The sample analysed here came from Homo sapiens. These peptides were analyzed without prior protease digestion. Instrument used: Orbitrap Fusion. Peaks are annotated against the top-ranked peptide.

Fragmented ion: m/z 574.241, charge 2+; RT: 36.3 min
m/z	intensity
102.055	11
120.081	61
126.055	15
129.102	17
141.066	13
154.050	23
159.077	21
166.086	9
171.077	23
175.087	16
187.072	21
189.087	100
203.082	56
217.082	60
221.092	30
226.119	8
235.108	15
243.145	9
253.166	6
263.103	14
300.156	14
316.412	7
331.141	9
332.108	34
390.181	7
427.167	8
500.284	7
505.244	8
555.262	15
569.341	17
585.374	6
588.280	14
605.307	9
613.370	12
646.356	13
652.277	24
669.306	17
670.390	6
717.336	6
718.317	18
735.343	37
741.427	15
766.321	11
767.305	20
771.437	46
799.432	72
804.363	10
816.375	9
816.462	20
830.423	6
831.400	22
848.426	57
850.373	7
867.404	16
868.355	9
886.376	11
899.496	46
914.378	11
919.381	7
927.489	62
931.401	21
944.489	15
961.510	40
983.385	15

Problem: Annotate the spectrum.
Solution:
m/z 102.055: imm E
m/z 120.081: imm F
m/z 166.086: y1
m/z 189.087: a2
m/z 217.082: b2
m/z 263.103: y2-NH3
m/z 332.108: b3
m/z 390.181: NKM(ox) internal
m/z 427.167: y3
m/z 505.244: DFNK internal
m/z 555.262: y4
m/z 605.307: y5-CH4SO
m/z 652.277: y5-NH3
m/z 669.306: y5
m/z 816.375: y6
m/z 867.404: y7-CH4SO
m/z 868.355: b7
m/z 914.378: y7-NH3
m/z 931.401: y7

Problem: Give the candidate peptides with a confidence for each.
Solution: SEDFNKM(ox)NF - near certain, 99%

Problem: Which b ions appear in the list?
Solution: b2, b3 and b7.